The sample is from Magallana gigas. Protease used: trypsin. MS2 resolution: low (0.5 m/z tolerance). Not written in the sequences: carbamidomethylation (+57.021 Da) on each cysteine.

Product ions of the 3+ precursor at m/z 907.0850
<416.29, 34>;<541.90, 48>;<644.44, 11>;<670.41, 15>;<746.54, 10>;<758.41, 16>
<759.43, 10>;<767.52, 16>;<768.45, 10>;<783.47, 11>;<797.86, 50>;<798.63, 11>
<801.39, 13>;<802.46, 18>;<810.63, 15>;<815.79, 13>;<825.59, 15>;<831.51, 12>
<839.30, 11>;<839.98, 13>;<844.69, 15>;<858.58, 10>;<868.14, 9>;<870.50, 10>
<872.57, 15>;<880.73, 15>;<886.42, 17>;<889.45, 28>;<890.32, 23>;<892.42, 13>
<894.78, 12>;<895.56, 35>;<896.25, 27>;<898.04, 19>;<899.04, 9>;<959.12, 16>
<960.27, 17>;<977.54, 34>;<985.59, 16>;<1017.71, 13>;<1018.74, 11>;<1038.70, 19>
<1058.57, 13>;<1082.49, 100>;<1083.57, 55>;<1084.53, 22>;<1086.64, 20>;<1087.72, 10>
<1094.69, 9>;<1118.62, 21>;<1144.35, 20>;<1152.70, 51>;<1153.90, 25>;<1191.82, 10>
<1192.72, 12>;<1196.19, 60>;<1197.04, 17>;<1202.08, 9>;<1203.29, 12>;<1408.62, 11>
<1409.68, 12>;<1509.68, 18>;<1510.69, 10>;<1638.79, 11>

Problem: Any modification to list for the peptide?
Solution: No, none to report.

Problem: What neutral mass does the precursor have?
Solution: Using (m/z − 1.00728) × 3, the mass is 2718.233 Da.

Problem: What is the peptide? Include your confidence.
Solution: FGIDDHDYMNSLTKPPEDIDSPGR, high

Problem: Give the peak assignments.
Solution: y10+ at 1082.49, b21++ at 1196.19, y10+ isotope at 1083.57, b20++ at 1152.70, b21+++ at 797.86, y10++ at 541.90, y4+ at 416.29, y20++ at 1144.35, b18++ at 1038.70, b13+ at 1509.68, y9+ at 985.59, b14-H2O++ at 810.63, b12+ isotope at 1409.68, y11-H2O+ or y21-H2O++ at 1192.72, y6+ at 644.44, y22+++ at 839.30, b12+ at 1408.62, b13+ isotope at 1510.69, b13-H2O++ at 746.54, b15++ at 868.14